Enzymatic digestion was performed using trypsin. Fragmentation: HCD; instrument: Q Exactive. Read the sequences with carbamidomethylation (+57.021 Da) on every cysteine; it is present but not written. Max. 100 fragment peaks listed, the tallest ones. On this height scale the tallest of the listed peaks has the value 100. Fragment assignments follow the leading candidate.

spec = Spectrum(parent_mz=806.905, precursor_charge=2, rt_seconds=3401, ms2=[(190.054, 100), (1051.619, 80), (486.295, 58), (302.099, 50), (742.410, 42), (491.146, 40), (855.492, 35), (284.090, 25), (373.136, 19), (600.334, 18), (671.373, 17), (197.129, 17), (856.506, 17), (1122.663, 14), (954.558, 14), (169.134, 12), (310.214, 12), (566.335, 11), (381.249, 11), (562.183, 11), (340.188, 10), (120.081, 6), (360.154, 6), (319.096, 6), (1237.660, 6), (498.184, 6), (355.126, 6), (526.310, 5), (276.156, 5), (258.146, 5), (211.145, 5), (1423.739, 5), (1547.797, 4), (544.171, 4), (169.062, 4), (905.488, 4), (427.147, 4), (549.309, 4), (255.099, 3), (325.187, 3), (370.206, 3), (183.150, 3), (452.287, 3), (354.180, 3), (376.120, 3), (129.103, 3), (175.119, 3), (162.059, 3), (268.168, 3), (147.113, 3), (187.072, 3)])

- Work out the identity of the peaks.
  - y1 +K, 147.113
- y2 +E, 276.156
- y4 +PL, 486.295
- y5 +N, 600.334
- y6 +A, 671.373
- y7 +A, 742.410
- y8 +I, 855.492
- y9 +V, 954.558
- y10 +P, 1051.619
- y10^2, 526.310
- y11 +A, 1122.663
- y12 +D, 1237.660
- y14 +EG, 1423.739
- b1 +[Acetyl]-M[Oxidation], 190.054
- b2 +E, 319.096
- b3 +G, 376.120
- b4 +D, 491.146
- b5 +A, 562.183
- y1-H2O, 129.103
- y2-H2O, 258.146
- b2-CH4SO, 255.099
- b4-CH4SO, 427.147
- b5-CH4SO, 498.184
- b5-H2O, 544.171
- a1, 162.059
- int. EG-H2O, 169.062
- int. PV-CO, 169.134
- int. PL-CO, 183.150
- int. EG, 187.072
- int. PV, 197.129
- int. PL, 211.145
- int. APV, 268.168
- int. EGD-H2O, 284.090
- int. EGD, 302.099
- int. PVI, 310.214
- int. NPL, 325.187
- int. PLE, 340.188
- int. AANP, 354.180
- int. IAAN, 370.206
- int. EGDA, 373.136
- int. APVI, 381.249
- int. PVIAA, 452.287

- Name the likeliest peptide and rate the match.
  1. [Acetyl]-M[Oxidation]EGDAPVIAANPLEK: 0.99